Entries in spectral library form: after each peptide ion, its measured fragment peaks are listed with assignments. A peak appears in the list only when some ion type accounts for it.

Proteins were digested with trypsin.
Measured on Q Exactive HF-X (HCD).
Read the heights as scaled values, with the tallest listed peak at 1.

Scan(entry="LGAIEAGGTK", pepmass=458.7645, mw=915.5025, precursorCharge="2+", mzs=[129.104,130.088,143.120,147.115,157.136,171.115,185.132,215.142,242.153,243.136,248.163,305.185,314.176,344.198,362.208,371.196,415.232,433.246,544.281,562.290,675.375,728.407,746.413,785.426,803.436], intensities=[0.06,0.02,0.16,0.05,0.19,0.67,0.06,0.02,0.41,0.03,0.04,0.06,0.02,0.02,0.16,0.04,0.02,0.32,0.13,0.67,0.38,0.02,0.40,0.04,1.00], assignment=["y1-H2O","y1-NH3","a2","y1","AI-CO internal","b2","AI internal","IE-CO internal","b3","IE internal","y2","y3","AIE internal","y4-H2O","y4","GAIE internal","y5-H2O","y5","y6-H2O","y6","y7","y8-H2O","y8","y9-H2O","y9"])
Probability: 0.99